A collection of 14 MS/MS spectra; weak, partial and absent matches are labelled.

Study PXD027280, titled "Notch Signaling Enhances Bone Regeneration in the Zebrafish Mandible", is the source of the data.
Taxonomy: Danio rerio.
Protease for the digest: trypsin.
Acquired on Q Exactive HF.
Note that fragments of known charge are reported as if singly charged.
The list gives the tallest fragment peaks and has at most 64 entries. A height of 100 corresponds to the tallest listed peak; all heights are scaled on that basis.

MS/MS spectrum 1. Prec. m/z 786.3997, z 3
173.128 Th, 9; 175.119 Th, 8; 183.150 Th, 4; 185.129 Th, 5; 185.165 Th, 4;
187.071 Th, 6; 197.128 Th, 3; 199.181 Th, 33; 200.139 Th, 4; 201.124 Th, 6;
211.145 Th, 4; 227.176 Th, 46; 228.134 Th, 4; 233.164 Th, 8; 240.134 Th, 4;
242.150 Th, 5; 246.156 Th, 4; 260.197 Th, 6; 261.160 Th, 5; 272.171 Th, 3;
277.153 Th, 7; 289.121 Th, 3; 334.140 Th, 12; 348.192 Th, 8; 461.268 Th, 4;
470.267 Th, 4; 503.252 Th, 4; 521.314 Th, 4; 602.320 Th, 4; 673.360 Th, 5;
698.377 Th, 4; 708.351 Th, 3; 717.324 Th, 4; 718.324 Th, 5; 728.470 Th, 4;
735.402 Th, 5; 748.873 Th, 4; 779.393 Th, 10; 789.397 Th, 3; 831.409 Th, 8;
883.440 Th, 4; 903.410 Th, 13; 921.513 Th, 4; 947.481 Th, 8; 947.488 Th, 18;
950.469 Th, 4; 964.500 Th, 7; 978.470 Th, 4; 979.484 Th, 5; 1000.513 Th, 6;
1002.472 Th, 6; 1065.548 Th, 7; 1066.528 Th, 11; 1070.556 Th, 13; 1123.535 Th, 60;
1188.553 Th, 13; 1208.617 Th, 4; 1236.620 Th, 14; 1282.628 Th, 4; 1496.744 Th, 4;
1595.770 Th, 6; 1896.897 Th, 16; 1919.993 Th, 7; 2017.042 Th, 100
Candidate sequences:
1) IAYLMGLNSADMLK[Carbamidomethyl]ALC[Carbamidomethyl]YPR - 0.40
Annotated peaks: 175.119 (y1) | 185.129 (b2) | 272.171 (y2) | 348.192 (b3) | 461.268 (b4) | 708.351 (y5) | 779.393 (y6) | 883.440 (y15 2+) | 947.481 (y7-NH3) | 964.500 (y7) | 1208.617 (y9) | 1595.770 (y13) | 1896.897 (y16)

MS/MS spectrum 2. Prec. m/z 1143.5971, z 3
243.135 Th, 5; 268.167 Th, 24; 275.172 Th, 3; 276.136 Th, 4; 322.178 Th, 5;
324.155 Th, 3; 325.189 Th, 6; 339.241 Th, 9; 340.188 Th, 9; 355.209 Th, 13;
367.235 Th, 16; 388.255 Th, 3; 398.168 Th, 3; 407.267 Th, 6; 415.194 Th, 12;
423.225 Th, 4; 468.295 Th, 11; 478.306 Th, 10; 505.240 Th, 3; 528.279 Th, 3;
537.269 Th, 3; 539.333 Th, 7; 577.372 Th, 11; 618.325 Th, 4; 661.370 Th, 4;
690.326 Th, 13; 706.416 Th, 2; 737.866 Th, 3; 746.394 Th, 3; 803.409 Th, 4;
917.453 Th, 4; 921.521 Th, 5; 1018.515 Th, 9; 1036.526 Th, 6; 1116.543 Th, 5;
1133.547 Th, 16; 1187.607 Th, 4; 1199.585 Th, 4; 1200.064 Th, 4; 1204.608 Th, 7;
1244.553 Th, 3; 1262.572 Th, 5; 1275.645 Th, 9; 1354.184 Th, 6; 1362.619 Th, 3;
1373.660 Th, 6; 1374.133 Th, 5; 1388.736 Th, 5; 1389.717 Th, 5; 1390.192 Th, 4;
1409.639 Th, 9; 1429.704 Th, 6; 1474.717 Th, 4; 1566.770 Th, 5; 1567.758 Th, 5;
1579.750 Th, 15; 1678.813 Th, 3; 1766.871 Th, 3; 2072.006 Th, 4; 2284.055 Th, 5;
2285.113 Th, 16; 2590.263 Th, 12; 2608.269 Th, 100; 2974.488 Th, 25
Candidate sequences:
1) EIPLPVAVPINPDGTFSIHTYEDFLSWIQK picked at isotope +2 - 0.99
Explained intensity: 58%
Cleavages seen: 17 of 29
Stretches of unproven order: E1-I2, P5-V6, P9-I10, P12-D13, G14-F16, S17-I18, T20-E22, F24-L25, S26-W27, Q29-K30
Annotated peaks: 243.135 (b2) | 268.167 (internal PVA) | 275.172 (y2) | 322.178 (b3-H2O) | 325.189 (internal PIN) | 340.188 (b3) | 367.235 (internal PVAV) | 388.255 (y3) | 407.267 (internal PLPV) | 478.306 (internal PLPVA) | 537.269 (internal PINPD) | 577.372 (internal PLPVAV) | 661.370 (y5) | 921.521 (y7) | 1036.526 (y8) | 1133.547 (y19-H2O 2+) | 1187.607 (b22-NH3 2+) | 1199.585 (y20 2+) | 1354.184 (y23 2+) | 1389.717 (y24 2+) | 1429.704 (y11) | 1566.770 (y12) | 1766.871 (y14) | 2072.006 (y17) | 2284.055 (y19) | 2590.263 (y22-H2O) | 2608.269 (y22) | 2974.488 (y26)

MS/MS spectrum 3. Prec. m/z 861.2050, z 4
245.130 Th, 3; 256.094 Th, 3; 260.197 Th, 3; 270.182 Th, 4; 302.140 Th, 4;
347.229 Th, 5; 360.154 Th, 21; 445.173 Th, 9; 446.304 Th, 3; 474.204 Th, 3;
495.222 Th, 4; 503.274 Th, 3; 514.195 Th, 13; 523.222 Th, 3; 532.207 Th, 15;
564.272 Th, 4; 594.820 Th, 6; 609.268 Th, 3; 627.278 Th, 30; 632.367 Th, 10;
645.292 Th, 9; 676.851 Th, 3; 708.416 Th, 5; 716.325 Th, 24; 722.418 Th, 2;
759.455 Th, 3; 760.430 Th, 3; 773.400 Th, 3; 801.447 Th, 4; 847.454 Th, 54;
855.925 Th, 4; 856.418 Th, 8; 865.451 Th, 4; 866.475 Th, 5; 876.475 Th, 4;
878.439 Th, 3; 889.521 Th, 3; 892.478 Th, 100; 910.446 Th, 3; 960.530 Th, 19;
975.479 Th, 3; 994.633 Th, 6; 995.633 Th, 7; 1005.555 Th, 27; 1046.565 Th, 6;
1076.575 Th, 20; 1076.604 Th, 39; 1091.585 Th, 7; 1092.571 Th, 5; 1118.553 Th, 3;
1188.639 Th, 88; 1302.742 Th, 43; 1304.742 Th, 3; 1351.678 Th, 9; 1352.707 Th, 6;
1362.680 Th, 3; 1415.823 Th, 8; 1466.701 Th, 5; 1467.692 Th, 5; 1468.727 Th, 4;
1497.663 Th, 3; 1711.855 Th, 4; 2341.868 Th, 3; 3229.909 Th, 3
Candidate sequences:
1) TGHKPELLEALLITTNPFDYPMISQGEVTVK - 0.99
Precursor error: +0.2 ppm
Explained intensity: 50%
Cleavages seen: 15 of 30
Cleavage: one end was not made by the enzyme
Stretches of unproven order: T1-E9, T14-N16, P17-F18, G26-E27, T29-K31
Annotated peaks: 245.130 (internal PF) | 347.229 (y3) | 360.154 (internal PFD) | 446.304 (y4) | 503.274 (b9 2+) | 523.222 (internal PFDY) | 594.820 (y11 2+) | 632.367 (y6) | 708.416 (b13 2+) | 760.430 (y7) | 847.454 (y8) | 855.925 (y15 2+) | 866.475 (b16 2+) | 960.530 (y9) | 1005.555 (b9) | 1076.575 (b10) | 1091.585 (y10) | 1118.553 (y20-NH3 2+) | 1188.639 (y11) | 1302.742 (b12) | 1351.678 (y12) | 1415.823 (b13) | 1466.701 (y13) | 1467.692 (y13 iso1)

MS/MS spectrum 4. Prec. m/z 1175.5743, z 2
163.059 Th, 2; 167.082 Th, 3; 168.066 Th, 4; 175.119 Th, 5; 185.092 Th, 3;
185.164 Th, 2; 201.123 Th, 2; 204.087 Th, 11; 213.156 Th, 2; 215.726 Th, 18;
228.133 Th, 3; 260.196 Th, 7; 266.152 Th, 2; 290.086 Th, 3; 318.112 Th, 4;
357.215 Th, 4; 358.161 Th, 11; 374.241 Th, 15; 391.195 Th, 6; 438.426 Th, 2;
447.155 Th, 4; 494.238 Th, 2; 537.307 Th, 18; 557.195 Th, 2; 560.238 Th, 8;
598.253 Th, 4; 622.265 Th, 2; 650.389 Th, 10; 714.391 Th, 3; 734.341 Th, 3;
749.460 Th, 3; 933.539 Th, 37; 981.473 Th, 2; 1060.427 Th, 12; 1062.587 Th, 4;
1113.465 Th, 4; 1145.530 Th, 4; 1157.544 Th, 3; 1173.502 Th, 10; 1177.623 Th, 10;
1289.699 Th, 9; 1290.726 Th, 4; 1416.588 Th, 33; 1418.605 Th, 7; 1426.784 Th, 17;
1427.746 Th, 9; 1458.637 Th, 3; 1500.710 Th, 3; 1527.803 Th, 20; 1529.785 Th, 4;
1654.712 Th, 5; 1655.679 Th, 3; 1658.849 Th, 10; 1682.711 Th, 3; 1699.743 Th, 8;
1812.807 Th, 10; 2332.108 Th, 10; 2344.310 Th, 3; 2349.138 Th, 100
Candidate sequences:
1) IEDMAMMTHLNEPSVLYNLK picked at isotope +1 - 0.99
Explained intensity: 73%
Cleavages seen: 14 of 19
Stretches of unproven order: I1-D3, M4-A5, P13-S14, L19-K20
Annotated peaks: 167.082 (internal PS-H2O) | 185.092 (internal PS) | 228.133 (internal LN) | 260.196 (y2) | 318.112 (internal DMA) | 357.215 (y3-NH3) | 358.161 (b3) | 374.241 (y3) | 391.195 (internal LYN) | 447.155 (internal EDMA) | 494.238 (internal HLNE) | 537.307 (y4) | 560.238 (b5) | 650.389 (y5) | 749.460 (y6) | 933.539 (y8) | 1060.427 (b9) | 1062.587 (y9) | 1173.502 (b10) | 1289.699 (y11) | 1416.588 (b12) | 1426.784 (y12) | 1527.803 (y13) | 1658.849 (y14) | 1682.711 (b15-NH3) | 1699.743 (b15) | 1812.807 (b16) | 2349.138 (parent)

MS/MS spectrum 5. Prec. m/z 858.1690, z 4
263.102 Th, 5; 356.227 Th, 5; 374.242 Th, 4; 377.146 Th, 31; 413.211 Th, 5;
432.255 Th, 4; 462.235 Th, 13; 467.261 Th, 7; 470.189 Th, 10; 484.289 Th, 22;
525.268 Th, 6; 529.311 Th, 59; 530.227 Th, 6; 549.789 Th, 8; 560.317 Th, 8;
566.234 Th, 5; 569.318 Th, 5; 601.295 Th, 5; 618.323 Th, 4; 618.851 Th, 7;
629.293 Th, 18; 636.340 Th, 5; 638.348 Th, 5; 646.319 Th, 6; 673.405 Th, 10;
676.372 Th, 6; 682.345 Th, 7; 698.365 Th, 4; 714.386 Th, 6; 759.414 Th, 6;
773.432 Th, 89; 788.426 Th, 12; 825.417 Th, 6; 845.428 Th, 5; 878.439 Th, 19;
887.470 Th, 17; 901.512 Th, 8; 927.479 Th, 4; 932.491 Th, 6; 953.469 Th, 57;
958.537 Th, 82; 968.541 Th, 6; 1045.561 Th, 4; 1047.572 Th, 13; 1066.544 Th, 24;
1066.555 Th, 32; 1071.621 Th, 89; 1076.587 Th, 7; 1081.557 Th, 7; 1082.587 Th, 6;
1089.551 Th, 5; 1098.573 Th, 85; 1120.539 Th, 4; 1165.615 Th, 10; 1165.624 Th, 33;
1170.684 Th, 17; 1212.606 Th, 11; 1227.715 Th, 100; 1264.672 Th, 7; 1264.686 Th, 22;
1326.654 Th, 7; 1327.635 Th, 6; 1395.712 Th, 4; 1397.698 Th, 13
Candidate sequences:
1) K[Carbamidomethyl]QGIPDEQIVVMMYDDIANNPNNPFPGSIR - 0.60
2) [Carbamidomethyl]-KQGIPDEQIVVMMYDDIANNPNNPFPGSIR - 0.10
These differ only in where the modification sits.
Annotated peaks for the first candidate: 413.211 (b7 2+) | 432.255 (y4) | 467.261 (b4-NH3) | 470.189 (internal PDEQ) | 484.289 (b4) | 525.268 (b9-NH3 2+) | 529.311 (y5) | 549.789 (y10 2+) | 676.372 (y6) | 682.345 (internal PDEQIV) | 698.365 (b12 2+) | 773.432 (y7) | 825.417 (b7) | 845.428 (b14 2+) | 887.470 (y8) | 953.469 (b8) | 1066.555 (b9) | 1081.557 (y10-NH3) | 1098.573 (y10) | 1165.624 (b10) | 1212.606 (y11) | 1264.686 (b11) | 1326.654 (y12) | 1395.712 (b12) | 1397.698 (y13)

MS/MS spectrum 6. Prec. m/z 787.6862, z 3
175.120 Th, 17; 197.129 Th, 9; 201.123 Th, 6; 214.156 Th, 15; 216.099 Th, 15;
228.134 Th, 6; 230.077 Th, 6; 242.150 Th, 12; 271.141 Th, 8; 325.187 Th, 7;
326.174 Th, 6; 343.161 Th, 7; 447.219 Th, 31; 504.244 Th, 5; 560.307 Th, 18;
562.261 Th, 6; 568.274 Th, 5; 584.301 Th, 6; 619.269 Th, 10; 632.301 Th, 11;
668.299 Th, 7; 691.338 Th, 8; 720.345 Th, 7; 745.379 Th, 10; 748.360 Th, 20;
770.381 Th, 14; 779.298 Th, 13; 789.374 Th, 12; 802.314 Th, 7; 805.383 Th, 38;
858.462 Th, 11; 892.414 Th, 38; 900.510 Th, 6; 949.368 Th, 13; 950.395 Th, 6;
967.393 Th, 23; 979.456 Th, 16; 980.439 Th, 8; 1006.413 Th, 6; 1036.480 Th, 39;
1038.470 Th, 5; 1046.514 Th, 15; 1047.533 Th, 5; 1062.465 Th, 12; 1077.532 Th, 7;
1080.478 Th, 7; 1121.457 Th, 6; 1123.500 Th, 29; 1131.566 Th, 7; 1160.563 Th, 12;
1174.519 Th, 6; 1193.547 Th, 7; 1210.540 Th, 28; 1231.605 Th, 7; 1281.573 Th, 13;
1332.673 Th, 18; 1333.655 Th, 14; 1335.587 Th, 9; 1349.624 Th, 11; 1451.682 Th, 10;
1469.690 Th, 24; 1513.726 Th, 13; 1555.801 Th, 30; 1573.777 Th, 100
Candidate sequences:
1) NDLQLAVQTEQDNLC[Carbamidomethyl]DAEER - 0.90
Precursor error: -7.7 ppm
Explained intensity: 12%
Cleavages seen: 10 of 19
Stretches of unproven order: N1-D2, Q4-L5, A6-Q11, A17-E19
Annotated peaks: 175.120 (y1) | 230.077 (b2) | 343.161 (b3) | 504.244 (y4) | 584.301 (b5) | 619.269 (y5) | 779.298 (y6) | 1006.413 (y8) | 1121.457 (y9) | 1451.682 (b13-H2O) | 1469.690 (b13)

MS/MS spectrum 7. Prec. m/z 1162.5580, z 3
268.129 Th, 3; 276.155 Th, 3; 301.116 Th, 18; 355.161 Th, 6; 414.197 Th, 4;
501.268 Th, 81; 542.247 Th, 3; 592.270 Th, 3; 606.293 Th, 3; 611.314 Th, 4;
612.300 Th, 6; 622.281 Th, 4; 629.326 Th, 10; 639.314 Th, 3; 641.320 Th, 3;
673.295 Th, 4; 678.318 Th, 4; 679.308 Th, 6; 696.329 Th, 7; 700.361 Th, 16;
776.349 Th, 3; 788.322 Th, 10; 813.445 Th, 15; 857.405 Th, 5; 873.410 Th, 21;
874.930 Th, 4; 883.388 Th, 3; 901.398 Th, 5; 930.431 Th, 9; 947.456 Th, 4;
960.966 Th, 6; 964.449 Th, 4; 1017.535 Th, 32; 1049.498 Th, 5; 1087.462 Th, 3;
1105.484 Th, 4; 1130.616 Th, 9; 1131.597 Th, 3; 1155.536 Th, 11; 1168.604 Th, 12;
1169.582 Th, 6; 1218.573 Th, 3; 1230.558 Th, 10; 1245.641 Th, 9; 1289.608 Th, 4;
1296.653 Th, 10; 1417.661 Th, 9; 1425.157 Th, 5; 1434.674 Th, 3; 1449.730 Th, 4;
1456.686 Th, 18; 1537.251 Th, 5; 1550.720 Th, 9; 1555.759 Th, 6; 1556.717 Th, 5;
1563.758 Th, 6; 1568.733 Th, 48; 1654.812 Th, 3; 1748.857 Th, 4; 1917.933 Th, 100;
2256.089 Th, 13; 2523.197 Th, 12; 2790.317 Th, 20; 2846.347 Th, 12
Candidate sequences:
1) NGEIGPAGPPGP[Oxidation]P[Oxidation]GP[Oxidation]PGAP[Oxidation]GPSGGGFDIGFIAQPQEK - 0.35
Annotated peaks: 268.129 (internal PGP[Oxidation]) | 276.155 (y2) | 301.116 (b3) | 355.161 (internal PQE) | 414.197 (b4) | 501.268 (y4) | 611.314 (y5-H2O) | 612.300 (y5-NH3) | 622.281 (b7-NH3) | 629.326 (y5) | 639.314 (b7) | 678.318 (b8-H2O) | 679.308 (b8-NH3) | 696.329 (b8) | 700.361 (y6) | 776.349 (b9-NH3) | 813.445 (y7) | 873.410 (b10-NH3) | 930.431 (b11-NH3) | 947.456 (b11) | 1017.535 (y9) | 1130.616 (y10) | 1155.536 (b13-H2O) | 1230.558 (b14) | 1245.641 (y11) | 1289.608 (y27-H2O 2+) | 1449.730 (y13) | 1550.720 (b18-H2O) | 1568.733 (b18) | 1917.933 (y19) | 2256.089 (y23) | 2790.317 (y29)

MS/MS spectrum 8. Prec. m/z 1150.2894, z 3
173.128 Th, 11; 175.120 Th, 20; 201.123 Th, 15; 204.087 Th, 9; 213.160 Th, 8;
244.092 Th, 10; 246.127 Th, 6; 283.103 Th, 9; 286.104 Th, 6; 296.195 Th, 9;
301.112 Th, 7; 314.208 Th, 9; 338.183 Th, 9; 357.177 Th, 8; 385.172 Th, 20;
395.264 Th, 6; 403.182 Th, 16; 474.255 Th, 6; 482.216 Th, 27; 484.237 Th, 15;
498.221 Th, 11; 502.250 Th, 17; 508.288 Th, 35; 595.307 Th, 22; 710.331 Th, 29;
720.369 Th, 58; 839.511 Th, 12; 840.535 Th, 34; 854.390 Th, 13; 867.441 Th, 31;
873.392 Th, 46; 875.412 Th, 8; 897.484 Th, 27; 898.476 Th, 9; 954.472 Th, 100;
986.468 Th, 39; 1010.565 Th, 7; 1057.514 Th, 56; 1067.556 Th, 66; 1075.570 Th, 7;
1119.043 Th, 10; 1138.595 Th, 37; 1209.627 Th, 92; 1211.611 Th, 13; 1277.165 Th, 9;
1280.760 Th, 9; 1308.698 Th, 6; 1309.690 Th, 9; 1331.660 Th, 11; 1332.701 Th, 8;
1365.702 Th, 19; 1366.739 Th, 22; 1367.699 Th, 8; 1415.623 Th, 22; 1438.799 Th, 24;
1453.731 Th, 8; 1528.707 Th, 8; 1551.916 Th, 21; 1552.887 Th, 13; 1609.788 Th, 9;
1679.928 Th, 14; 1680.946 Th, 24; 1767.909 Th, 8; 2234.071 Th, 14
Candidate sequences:
1) VLTVTAVRPTLESALQSANEGVAAISFPDAVYR picked at isotope +3 - 0.70
2) VLTVTAVRPTLESALQSAN[Deamidated]EGVAAISFPDAVYR picked at isotope +2 - 0.25
The extra dalton could be deamidation or an isotope peak.
Annotated peaks for the first candidate: 173.128 (internal TV-CO) | 175.120 (y1) | 201.123 (internal TV) | 213.160 (b2) | 244.092 (internal NE) | 283.103 (internal NEG-H2O) | 296.195 (b3-H2O) | 301.112 (internal NEG) | 314.208 (b3) | 338.183 (y2) | 357.177 (internal EGVA) | 395.264 (b4-H2O) | 508.288 (y4) | 720.369 (y6) | 840.535 (b8) | 867.441 (y7) | 954.472 (y8) | 1067.556 (y9) | 1138.595 (y10) | 1209.627 (y11) | 1280.760 (b12) | 1308.698 (y12) | 1309.690 (y12 iso1) | 1551.916 (b15)

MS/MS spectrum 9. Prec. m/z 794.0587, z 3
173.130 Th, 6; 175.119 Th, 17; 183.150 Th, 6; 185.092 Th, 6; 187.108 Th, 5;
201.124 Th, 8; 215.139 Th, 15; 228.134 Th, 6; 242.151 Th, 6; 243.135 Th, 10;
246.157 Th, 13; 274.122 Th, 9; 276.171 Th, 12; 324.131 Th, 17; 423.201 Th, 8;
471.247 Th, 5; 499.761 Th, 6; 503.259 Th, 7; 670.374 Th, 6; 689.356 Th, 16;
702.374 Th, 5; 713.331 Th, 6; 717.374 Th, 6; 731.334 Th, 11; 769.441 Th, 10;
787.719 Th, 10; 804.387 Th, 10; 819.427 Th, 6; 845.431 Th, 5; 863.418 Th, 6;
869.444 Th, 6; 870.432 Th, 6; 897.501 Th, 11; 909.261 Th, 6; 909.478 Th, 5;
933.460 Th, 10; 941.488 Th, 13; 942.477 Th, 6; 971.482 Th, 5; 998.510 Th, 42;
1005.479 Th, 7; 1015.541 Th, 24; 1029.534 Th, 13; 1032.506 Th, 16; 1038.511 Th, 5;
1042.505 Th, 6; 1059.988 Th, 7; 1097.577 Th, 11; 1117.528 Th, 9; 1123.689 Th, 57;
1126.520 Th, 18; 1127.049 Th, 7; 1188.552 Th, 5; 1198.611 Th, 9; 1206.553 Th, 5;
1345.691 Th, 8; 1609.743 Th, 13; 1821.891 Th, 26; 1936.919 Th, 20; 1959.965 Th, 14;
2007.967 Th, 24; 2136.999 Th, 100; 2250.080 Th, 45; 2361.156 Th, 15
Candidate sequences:
1) KLEADLVQIQGEVEDSVQEAR with an aluminium ion in place of three protons (+23.958 Da); the site is not settled - 0.90
Annotated peaks: 175.119 (y1) | 246.157 (y2) | 503.259 (y4) | 670.374 (b6) | 689.356 (y6) | 769.441 (b7) | 804.387 (y7) | 897.501 (b8) | 1005.479 (y18 2+) | 1032.506 (y9) | 1117.528 (y20-H2O 2+) | 1126.520 (y20 2+)

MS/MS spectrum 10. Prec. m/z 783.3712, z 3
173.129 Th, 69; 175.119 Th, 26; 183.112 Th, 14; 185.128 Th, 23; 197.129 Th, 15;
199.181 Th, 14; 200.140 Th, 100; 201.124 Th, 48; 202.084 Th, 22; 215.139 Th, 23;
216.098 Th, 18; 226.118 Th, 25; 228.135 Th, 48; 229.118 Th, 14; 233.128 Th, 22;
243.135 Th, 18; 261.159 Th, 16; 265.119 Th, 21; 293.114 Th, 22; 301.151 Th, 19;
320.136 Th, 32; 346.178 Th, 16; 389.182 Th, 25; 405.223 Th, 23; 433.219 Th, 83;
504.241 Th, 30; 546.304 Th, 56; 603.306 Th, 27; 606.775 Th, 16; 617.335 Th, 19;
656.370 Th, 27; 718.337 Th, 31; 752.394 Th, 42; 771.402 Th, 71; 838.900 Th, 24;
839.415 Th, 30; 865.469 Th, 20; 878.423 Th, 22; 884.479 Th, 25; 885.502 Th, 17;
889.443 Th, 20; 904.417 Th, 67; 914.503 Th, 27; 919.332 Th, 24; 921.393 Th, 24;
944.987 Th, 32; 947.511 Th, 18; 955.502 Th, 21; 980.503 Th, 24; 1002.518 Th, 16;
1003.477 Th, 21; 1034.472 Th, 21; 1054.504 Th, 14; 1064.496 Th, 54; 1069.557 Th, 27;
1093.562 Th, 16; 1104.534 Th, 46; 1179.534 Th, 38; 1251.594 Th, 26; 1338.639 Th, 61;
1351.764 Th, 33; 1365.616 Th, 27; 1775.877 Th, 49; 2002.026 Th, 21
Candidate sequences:
1) YEYTYETESLNALN[Deamidated]GAINGPK - 0.80
Annotated peaks: 265.119 (a2) | 293.114 (b2) | 656.370 (y7) | 771.402 (y8) | 884.479 (y9) | 955.502 (y10) | 1069.557 (y11)

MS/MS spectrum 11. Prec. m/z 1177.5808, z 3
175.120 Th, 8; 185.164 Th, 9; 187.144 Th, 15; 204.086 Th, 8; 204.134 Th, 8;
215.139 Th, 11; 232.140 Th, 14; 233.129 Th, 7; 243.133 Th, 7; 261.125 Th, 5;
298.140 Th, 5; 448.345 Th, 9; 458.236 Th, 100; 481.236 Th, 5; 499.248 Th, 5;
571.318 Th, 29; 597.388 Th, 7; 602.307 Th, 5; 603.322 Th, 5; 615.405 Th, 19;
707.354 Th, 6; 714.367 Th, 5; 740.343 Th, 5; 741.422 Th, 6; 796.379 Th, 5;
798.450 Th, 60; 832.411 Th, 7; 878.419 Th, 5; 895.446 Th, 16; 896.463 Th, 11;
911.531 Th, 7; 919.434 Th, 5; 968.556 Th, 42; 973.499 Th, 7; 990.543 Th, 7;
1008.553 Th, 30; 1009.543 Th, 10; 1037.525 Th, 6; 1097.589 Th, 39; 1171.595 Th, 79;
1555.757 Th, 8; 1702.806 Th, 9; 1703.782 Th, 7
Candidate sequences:
1) LSEIHTDVLYPSLNSSAFDDEVEGLGGLLPEGR picked at isotope +1 - 0.75
2) LSEIHTDVLYPSLN[Deamidated]SSAFDDEVEGLGGLLPEGR - 0.10
The extra dalton could be deamidation or an isotope peak.
Annotated peaks for the first candidate: 175.120 (y1) | 215.139 (internal EI-CO) | 232.140 (y2) | 233.129 (internal YP-CO) | 243.133 (internal EI) | 261.125 (internal YP) | 458.236 (y4) | 481.236 (internal EIHT) | 499.248 (internal PSLNS) | 571.318 (y5) | 741.422 (y7) | 796.379 (b7) | 798.450 (y8) | 878.419 (y17-H2O 2+) | 895.446 (b8) | 911.531 (y9) | 968.556 (y10) | 990.543 (b9-H2O) | 1008.553 (b9) | 1097.589 (y11) | 1171.595 (b10) | 1555.757 (y15) | 1702.806 (y16)

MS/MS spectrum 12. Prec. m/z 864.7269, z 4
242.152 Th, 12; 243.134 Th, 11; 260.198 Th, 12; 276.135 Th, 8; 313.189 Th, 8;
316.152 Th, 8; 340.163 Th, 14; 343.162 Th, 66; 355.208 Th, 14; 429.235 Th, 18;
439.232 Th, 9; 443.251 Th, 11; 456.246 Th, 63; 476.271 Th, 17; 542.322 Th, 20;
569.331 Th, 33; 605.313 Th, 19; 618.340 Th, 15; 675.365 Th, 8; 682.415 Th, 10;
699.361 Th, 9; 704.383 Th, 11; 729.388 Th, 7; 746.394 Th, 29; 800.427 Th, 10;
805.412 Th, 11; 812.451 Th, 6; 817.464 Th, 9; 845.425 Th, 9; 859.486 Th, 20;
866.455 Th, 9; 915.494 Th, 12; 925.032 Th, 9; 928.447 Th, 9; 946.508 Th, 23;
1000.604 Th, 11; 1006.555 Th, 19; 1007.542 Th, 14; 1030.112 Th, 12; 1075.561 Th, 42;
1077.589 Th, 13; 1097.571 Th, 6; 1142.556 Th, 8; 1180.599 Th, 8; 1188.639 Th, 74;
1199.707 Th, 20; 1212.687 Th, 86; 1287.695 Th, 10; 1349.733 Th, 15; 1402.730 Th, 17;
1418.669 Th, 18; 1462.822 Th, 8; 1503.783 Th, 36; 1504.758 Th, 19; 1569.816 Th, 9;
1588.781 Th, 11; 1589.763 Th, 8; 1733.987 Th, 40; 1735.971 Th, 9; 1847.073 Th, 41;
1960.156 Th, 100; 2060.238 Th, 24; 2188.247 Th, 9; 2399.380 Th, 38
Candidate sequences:
1) DVQIILESC[Carbamidomethyl]PNQVILGTILHPN[Deamidated]GNITELLLK - 0.85
Precursor error: +1.1 ppm
Explained intensity: 45%
Cleavages seen: 14 of 30
Stretches of unproven order: D1-Q3, E7-C9, P10-Q12, G16-I18, P21-N22, G23-L29, L30-K31
Annotated peaks: 242.152 (internal QI) | 243.134 (internal LE) | 260.198 (y2) | 340.163 (internal PNQ) | 343.162 (b3) | 439.232 (internal PNQV) | 443.251 (internal ILES) | 456.246 (b4) | 569.331 (b5) | 682.415 (b6) | 1000.604 (y9) | 1030.112 (y19 2+) | 1199.707 (y22 2+) | 1212.687 (y11) | 1349.733 (y12) | 1462.822 (y13) | 1733.987 (y16) | 1847.073 (y17) | 1960.156 (y18)

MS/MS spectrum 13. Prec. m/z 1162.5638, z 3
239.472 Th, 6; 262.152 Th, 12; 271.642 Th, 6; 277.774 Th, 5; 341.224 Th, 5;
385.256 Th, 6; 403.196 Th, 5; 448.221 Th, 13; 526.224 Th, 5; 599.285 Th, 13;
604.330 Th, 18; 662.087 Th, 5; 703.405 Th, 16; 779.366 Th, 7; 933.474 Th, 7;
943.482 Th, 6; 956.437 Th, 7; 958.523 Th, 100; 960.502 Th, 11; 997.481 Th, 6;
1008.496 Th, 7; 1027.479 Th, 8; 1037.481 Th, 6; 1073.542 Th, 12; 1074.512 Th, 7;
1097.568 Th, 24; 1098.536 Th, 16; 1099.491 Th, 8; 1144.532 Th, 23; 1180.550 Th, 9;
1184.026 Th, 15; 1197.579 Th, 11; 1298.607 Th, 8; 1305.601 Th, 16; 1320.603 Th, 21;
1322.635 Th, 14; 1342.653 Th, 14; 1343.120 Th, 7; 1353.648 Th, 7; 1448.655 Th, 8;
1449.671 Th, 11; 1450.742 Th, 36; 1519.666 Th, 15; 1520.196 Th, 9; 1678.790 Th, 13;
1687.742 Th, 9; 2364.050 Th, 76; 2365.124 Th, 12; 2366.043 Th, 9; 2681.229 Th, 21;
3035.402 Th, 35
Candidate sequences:
1) ANNPELMEQAVAALQNLTQQC[Carbamidomethyl]SDPSAVQDLTK picked at isotope +1 - 0.85
Explained intensity: 28%
Cleavages seen: 8 of 31
Stretches of unproven order: A1-E5, L6-V11, A12-Q19, C21-S22, P24-A26, Q28-K32
Annotated peaks: 526.224 (b5) | 604.330 (y5) | 703.405 (y6) | 958.523 (y9) | 1073.542 (y10) | 1180.550 (b11-NH3) | 1197.579 (b11) | 1320.603 (y12) | 1448.655 (y13) | 1449.671 (y13 iso1)

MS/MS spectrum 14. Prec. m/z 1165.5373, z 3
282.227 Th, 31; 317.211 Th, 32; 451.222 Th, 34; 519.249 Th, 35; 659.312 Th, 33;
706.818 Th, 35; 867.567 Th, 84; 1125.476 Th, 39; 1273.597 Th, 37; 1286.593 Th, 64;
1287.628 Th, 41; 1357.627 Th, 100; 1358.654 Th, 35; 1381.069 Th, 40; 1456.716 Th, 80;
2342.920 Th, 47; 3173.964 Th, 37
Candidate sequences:
1) YN[Deamidated]LNFQNAVAAC[Carbamidomethyl]QEQDAVVASFEQLYGEWK picked at isotope +1 - 0.20
2) YNLNFQN[Deamidated]AVAAC[Carbamidomethyl]QEQDAVVASFEQLYGEWK picked at isotope +1 - 0.20
Annotated peaks for the first candidate: 519.249 (y4) | 1286.593 (y10) | 1357.627 (y11) | 1456.716 (y12)